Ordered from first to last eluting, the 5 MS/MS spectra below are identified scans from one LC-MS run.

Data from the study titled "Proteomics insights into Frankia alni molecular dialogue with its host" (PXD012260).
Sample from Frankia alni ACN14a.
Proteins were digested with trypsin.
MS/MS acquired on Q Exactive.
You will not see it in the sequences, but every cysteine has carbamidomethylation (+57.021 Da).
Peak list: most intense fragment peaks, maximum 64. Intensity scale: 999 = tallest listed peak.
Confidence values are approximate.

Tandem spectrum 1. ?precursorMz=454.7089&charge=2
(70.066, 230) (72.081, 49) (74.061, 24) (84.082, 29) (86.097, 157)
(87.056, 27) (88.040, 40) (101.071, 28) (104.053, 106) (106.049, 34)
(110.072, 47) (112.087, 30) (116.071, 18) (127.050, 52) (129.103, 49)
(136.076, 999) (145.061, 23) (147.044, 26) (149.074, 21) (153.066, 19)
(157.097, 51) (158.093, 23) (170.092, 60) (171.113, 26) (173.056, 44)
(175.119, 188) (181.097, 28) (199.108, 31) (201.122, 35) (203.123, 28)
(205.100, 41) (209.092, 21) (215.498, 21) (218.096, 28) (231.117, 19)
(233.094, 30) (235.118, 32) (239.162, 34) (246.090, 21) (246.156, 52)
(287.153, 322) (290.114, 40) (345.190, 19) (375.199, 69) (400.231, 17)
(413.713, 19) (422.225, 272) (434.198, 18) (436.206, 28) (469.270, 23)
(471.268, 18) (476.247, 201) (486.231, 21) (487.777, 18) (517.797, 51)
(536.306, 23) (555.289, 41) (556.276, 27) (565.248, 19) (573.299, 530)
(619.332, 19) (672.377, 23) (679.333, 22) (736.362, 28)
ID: GDYPTAER
P(correct): 99%
Precursor mass error: -0.3 ppm; Precursor neutral mass: 907.403 Da; Order taken from the database: G1-D2, A6-E7
Peak labels:
(70.066, 230)(imm(P)) (72.081, 49)(n/a) (74.061, 24)(imm(T)) (84.082, 29)(n/a) (86.097, 157)(n/a)
(87.056, 27)(n/a) (88.040, 40)(imm(D)) (101.071, 28)(n/a) (104.053, 106)(n/a) (106.049, 34)(n/a)
(110.072, 47)(n/a) (112.087, 30)(imm(R-NH3)) (116.071, 18)(n/a) (127.050, 52)(n/a) (129.103, 49)(n/a)
(136.076, 999)(imm(Y)) (145.061, 23)(a2) (147.044, 26)(n/a) (149.074, 21)(n/a) (153.066, 19)(n/a)
(157.097, 51)(n/a) (158.093, 23)(y1-NH3) (170.092, 60)(n/a) (171.113, 26)(internal-PT-CO) (173.056, 44)(b2)
(175.119, 188)(y1) (181.097, 28)(internal-PT-H2O) (199.108, 31)(internal-PT) (201.122, 35)(n/a) (203.123, 28)(n/a)
(205.100, 41)(n/a) (209.092, 21)(n/a) (215.498, 21)(n/a) (218.096, 28)(n/a) (231.117, 19)(n/a)
(233.094, 30)(n/a) (235.118, 32)(n/a) (239.162, 34)(n/a) (246.090, 21)(n/a) (246.156, 52)(n/a)
(287.153, 322)(y5^2) (290.114, 40)(n/a) (345.190, 19)(n/a) (375.199, 69)(y3) (400.231, 17)(n/a)
(413.713, 19)(n/a) (422.225, 272)(n/a) (434.198, 18)(n/a) (436.206, 28)(n/a) (469.270, 23)(n/a)
(471.268, 18)(n/a) (476.247, 201)(y4) (486.231, 21)(n/a) (487.777, 18)(n/a) (517.797, 51)(n/a)
(536.306, 23)(n/a) (555.289, 41)(y5-H2O) (556.276, 27)(y5-NH3) (565.248, 19)(n/a) (573.299, 530)(y5)
(619.332, 19)(n/a) (672.377, 23)(n/a) (679.333, 22)(n/a) (736.362, 28)(y6)

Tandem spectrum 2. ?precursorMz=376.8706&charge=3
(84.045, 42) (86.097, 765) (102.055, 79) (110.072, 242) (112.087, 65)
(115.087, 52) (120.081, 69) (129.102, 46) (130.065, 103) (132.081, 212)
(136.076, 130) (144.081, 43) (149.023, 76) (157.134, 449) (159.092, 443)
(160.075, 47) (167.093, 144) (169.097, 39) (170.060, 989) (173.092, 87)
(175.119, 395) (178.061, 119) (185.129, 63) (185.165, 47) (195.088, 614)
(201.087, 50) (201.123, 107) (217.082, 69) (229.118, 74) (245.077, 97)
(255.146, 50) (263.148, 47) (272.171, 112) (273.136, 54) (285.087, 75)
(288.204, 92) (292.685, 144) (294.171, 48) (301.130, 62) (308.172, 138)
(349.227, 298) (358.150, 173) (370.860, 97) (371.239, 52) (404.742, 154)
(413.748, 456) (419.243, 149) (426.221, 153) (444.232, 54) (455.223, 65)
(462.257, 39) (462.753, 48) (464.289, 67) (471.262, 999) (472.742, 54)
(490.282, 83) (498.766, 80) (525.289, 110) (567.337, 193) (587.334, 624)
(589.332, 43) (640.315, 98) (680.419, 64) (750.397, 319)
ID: ALGHYPAMIR
P(correct): 99%
Precursor mass error: -0.9 ppm; Precursor neutral mass: 1127.590 Da; Order taken from the database: A1-L2
Peak labels:
(84.045, 42)(n/a) (86.097, 765)(imm(L/I)) (102.055, 79)(n/a) (110.072, 242)(imm(H)) (112.087, 65)(imm(R-NH3))
(115.087, 52)(n/a) (120.081, 69)(n/a) (129.102, 46)(n/a) (130.065, 103)(n/a) (132.081, 212)(n/a)
(136.076, 130)(imm(Y)) (144.081, 43)(n/a) (149.023, 76)(n/a) (157.134, 449)(a2) (159.092, 443)(n/a)
(160.075, 47)(n/a) (167.093, 144)(n/a) (169.097, 39)(n/a) (170.060, 989)(n/a) (173.092, 87)(n/a)
(175.119, 395)(y1) (178.061, 119)(n/a) (185.129, 63)(b2) (185.165, 47)(n/a) (195.088, 614)(n/a)
(201.087, 50)(n/a) (201.123, 107)(n/a) (217.082, 69)(n/a) (229.118, 74)(n/a) (245.077, 97)(n/a)
(255.146, 50)(n/a) (263.148, 47)(n/a) (272.171, 112)(n/a) (273.136, 54)(n/a) (285.087, 75)(n/a)
(288.204, 92)(y2) (292.685, 144)(n/a) (294.171, 48)(y5^2) (301.130, 62)(n/a) (308.172, 138)(internal-LGH)
(349.227, 298)(n/a) (358.150, 173)(internal-GHY) (370.860, 97)(n/a) (371.239, 52)(n/a) (404.742, 154)(n/a)
(413.748, 456)(n/a) (419.243, 149)(y3) (426.221, 153)(n/a) (444.232, 54)(y7^2) (455.223, 65)(n/a)
(462.257, 39)(n/a) (462.753, 48)(n/a) (464.289, 67)(n/a) (471.262, 999)(n/a) (472.742, 54)(y8^2)
(490.282, 83)(y4) (498.766, 80)(n/a) (525.289, 110)(n/a) (567.337, 193)(n/a) (587.334, 624)(y5)
(589.332, 43)(n/a) (640.315, 98)(n/a) (680.419, 64)(n/a) (750.397, 319)(y6)

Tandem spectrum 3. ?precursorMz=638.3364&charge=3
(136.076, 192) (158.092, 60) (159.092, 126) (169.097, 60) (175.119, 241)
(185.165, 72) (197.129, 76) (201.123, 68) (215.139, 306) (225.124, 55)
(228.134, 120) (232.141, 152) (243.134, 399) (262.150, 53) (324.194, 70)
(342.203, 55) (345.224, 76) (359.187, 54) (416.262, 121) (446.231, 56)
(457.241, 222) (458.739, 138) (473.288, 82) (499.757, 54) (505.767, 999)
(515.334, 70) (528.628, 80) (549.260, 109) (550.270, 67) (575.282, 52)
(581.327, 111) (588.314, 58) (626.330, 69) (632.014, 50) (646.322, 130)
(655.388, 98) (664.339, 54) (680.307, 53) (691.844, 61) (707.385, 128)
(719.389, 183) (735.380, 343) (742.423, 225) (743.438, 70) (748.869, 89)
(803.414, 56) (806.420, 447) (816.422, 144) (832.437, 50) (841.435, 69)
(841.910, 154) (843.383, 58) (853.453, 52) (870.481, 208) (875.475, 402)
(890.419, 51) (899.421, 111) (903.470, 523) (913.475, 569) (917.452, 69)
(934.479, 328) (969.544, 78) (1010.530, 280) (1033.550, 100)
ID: RISYGSAPAPPGLAEEAAR
P(correct): 99%
Precursor mass error: +3.7 ppm; Precursor neutral mass: 1911.987 Da; Order taken from the database: R1-S6, G12-L13, E16-A18
Peak labels:
(136.076, 192)(imm(Y)) (158.092, 60)(y1-NH3) (159.092, 126)(n/a) (169.097, 60)(internal-AP) (175.119, 241)(y1)
(185.165, 72)(n/a) (197.129, 76)(n/a) (201.123, 68)(internal-IS) (215.139, 306)(n/a) (225.124, 55)(n/a)
(228.134, 120)(n/a) (232.141, 152)(n/a) (243.134, 399)(n/a) (262.150, 53)(n/a) (324.194, 70)(n/a)
(342.203, 55)(n/a) (345.224, 76)(n/a) (359.187, 54)(b7-H2O^2) (416.262, 121)(n/a) (446.231, 56)(y4)
(457.241, 222)(y9^2) (458.739, 138)(n/a) (473.288, 82)(n/a) (499.757, 54)(n/a) (505.767, 999)(y10^2)
(515.334, 70)(n/a) (528.628, 80)(n/a) (549.260, 109)(n/a) (550.270, 67)(n/a) (575.282, 52)(y5)
(581.327, 111)(n/a) (588.314, 58)(n/a) (626.330, 69)(n/a) (632.014, 50)(n/a) (646.322, 130)(y6)
(655.388, 98)(n/a) (664.339, 54)(b6) (680.307, 53)(n/a) (691.844, 61)(n/a) (707.385, 128)(a7)
(719.389, 183)(n/a) (735.380, 343)(b7) (742.423, 225)(n/a) (743.438, 70)(n/a) (748.869, 89)(n/a)
(803.414, 56)(n/a) (806.420, 447)(n/a) (816.422, 144)(y8) (832.437, 50)(b8) (841.435, 69)(n/a)
(841.910, 154)(n/a) (843.383, 58)(n/a) (853.453, 52)(n/a) (870.481, 208)(n/a) (875.475, 402)(a9)
(890.419, 51)(n/a) (899.421, 111)(n/a) (903.470, 523)(b9) (913.475, 569)(y9) (917.452, 69)(n/a)
(934.479, 328)(n/a) (969.544, 78)(n/a) (1010.530, 280)(y10) (1033.550, 100)(n/a)

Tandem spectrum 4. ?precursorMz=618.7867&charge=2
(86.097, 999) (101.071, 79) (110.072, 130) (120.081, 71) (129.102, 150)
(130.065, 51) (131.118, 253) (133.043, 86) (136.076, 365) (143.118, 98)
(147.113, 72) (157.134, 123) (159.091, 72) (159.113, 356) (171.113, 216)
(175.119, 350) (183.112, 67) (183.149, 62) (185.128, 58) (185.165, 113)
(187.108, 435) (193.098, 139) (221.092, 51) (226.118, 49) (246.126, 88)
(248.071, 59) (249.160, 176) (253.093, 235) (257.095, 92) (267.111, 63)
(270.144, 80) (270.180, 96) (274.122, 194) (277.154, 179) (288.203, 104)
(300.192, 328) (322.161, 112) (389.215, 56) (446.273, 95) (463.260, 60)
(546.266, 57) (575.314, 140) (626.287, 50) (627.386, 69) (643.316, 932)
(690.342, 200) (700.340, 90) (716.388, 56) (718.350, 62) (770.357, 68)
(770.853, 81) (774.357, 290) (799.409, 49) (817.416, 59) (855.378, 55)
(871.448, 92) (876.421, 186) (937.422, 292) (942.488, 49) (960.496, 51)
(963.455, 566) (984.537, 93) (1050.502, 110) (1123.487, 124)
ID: ICSWDETGLR
P(correct): 99%
Precursor mass error: -1.3 ppm; Precursor neutral mass: 1235.559 Da; Order taken from the database: T7-G8
Peak labels:
(86.097, 999)(imm(L/I)) (101.071, 79)(n/a) (110.072, 130)(n/a) (120.081, 71)(n/a) (129.102, 150)(n/a)
(130.065, 51)(n/a) (131.118, 253)(n/a) (133.043, 86)(imm(C(cam))) (136.076, 365)(n/a) (143.118, 98)(n/a)
(147.113, 72)(n/a) (157.134, 123)(n/a) (159.091, 72)(imm(W)) (159.113, 356)(n/a) (171.113, 216)(n/a)
(175.119, 350)(y1) (183.112, 67)(n/a) (183.149, 62)(n/a) (185.128, 58)(n/a) (185.165, 113)(n/a)
(187.108, 435)(n/a) (193.098, 139)(n/a) (221.092, 51)(n/a) (226.118, 49)(n/a) (246.126, 88)(a2)
(248.071, 59)(n/a) (249.160, 176)(n/a) (253.093, 235)(n/a) (257.095, 92)(n/a) (267.111, 63)(n/a)
(270.144, 80)(n/a) (270.180, 96)(n/a) (274.122, 194)(b2) (277.154, 179)(n/a) (288.203, 104)(y2)
(300.192, 328)(n/a) (322.161, 112)(n/a) (389.215, 56)(n/a) (446.273, 95)(y4) (463.260, 60)(n/a)
(546.266, 57)(n/a) (575.314, 140)(y5) (626.287, 50)(n/a) (627.386, 69)(n/a) (643.316, 932)(n/a)
(690.342, 200)(y6) (700.340, 90)(n/a) (716.388, 56)(n/a) (718.350, 62)(n/a) (770.357, 68)(n/a)
(770.853, 81)(n/a) (774.357, 290)(n/a) (799.409, 49)(n/a) (817.416, 59)(n/a) (855.378, 55)(n/a)
(871.448, 92)(n/a) (876.421, 186)(y7) (937.422, 292)(n/a) (942.488, 49)(n/a) (960.496, 51)(n/a)
(963.455, 566)(y8) (984.537, 93)(n/a) (1050.502, 110)(n/a) (1123.487, 124)(y9)

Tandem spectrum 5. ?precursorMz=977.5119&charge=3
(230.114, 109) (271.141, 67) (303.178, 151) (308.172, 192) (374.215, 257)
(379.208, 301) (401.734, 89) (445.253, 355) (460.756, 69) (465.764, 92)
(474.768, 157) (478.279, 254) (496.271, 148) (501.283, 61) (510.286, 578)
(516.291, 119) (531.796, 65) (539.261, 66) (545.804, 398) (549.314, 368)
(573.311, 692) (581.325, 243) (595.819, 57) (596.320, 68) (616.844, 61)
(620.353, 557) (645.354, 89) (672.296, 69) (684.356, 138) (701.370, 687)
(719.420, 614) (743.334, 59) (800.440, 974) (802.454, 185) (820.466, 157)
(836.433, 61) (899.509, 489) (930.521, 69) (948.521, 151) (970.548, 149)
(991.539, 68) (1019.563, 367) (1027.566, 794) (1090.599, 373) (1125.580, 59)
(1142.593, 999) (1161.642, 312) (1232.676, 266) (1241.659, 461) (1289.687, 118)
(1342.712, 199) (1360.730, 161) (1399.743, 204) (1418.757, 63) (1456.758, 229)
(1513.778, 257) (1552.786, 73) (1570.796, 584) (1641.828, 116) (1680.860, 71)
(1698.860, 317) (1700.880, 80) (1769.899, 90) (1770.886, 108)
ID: AVHAVAAVTQAAAAGAGGGGTVDGAVVQGAAAQR
P(correct): 99%
Precursor mass error: +0.7 ppm; Precursor neutral mass: 2929.514 Da; Order taken from the database: A1-H3, Q33-R34
Peak labels:
(230.114, 109)(internal-TQ) (271.141, 67)(internal-QAA) (303.178, 151)(y2) (308.172, 192)(b3) (374.215, 257)(y3)
(379.208, 301)(b4) (401.734, 89)(b9-H2O^2) (445.253, 355)(y4) (460.756, 69)(n/a) (465.764, 92)(b10-H2O^2)
(474.768, 157)(b10^2) (478.279, 254)(b5) (496.271, 148)(n/a) (501.283, 61)(b11-H2O^2) (510.286, 578)(b11^2)
(516.291, 119)(y5) (531.796, 65)(n/a) (539.261, 66)(n/a) (545.804, 398)(b12^2) (549.314, 368)(b6)
(573.311, 692)(y6) (581.325, 243)(b13^2) (595.819, 57)(n/a) (596.320, 68)(n/a) (616.844, 61)(b14^2)
(620.353, 557)(b7) (645.354, 89)(b15^2) (672.296, 69)(n/a) (684.356, 138)(n/a) (701.370, 687)(y7)
(719.420, 614)(b8) (743.334, 59)(n/a) (800.440, 974)(y8) (802.454, 185)(b9-H2O) (820.466, 157)(b9)
(836.433, 61)(b21-H2O^2) (899.509, 489)(y9) (930.521, 69)(b10-H2O) (948.521, 151)(b10) (970.548, 149)(y10)
(991.539, 68)(n/a) (1019.563, 367)(b11) (1027.566, 794)(y11) (1090.599, 373)(b12) (1125.580, 59)(y12-NH3)
(1142.593, 999)(y12) (1161.642, 312)(b13) (1232.676, 266)(b14) (1241.659, 461)(y13) (1289.687, 118)(b15)
(1342.712, 199)(y14) (1360.730, 161)(b16) (1399.743, 204)(y15) (1418.757, 63)(n/a) (1456.758, 229)(y16)
(1513.778, 257)(y17) (1552.786, 73)(y18-H2O) (1570.796, 584)(y18) (1641.828, 116)(y19) (1680.860, 71)(y20-H2O)
(1698.860, 317)(y20) (1700.880, 80)(n/a) (1769.899, 90)(y21) (1770.886, 108)(n/a)